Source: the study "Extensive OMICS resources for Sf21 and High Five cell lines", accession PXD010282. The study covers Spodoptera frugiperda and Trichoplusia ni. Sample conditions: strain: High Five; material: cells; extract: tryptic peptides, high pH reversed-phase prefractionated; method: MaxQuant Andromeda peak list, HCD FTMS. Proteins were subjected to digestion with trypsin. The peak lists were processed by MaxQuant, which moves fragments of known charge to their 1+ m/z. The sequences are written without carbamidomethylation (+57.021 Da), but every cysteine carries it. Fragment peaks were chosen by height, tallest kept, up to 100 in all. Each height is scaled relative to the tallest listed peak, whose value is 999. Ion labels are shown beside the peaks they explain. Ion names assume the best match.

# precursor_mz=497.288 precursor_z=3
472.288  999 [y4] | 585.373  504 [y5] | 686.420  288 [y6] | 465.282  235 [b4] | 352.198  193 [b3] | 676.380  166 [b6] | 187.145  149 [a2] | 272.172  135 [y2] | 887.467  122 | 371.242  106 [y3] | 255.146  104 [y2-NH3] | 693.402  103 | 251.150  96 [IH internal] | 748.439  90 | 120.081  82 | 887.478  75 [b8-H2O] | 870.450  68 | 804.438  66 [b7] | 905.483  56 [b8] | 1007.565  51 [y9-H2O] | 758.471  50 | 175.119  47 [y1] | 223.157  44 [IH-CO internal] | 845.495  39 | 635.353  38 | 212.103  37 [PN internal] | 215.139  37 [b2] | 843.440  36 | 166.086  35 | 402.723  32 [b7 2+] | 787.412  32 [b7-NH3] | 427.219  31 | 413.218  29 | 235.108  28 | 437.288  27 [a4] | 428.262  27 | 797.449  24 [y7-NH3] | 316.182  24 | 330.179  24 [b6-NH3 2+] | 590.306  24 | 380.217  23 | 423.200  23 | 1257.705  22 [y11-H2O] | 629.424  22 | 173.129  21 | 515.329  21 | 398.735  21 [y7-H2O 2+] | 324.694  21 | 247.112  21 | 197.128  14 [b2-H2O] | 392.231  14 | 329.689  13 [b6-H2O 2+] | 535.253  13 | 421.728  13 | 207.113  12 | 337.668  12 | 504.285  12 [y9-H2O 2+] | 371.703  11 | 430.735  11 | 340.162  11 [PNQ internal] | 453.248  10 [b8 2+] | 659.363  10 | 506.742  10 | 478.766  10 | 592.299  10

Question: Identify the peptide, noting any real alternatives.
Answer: TIHLPNQTITVPR
Certainty: confident
Lower-ranked matches: -